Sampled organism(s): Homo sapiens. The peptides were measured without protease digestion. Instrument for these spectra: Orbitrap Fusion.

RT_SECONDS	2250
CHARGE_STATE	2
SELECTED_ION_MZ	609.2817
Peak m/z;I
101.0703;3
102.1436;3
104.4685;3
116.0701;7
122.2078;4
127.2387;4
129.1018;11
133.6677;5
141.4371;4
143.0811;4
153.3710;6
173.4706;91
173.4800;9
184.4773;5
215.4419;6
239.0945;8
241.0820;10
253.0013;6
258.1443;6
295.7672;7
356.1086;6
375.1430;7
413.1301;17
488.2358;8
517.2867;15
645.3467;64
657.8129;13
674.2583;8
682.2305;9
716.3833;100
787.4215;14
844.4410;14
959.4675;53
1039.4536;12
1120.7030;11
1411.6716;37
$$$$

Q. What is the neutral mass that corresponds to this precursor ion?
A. 1216.549 Da [(m/z − 1.00728) × 2].

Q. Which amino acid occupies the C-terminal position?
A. R, that is, arginine.

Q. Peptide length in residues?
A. It has 12 residues.

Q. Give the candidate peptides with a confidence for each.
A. EEDGAAGAGWVR
Estimated confidence: very strong
Could also be: nothing close

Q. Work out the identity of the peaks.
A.
* 143.08 = internal-AA
* 241.08 = b2-H2O
* 356.11 = b3-H2O
* 413.13 = b4-H2O
* 517.29 = y4
* 645.35 = y6
* 716.38 = y7
* 787.42 = y8
* 844.44 = y9
* 959.47 = y10

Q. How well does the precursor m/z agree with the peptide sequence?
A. The mass error is +1.3 ppm, as the calculated m/z is 609.2809.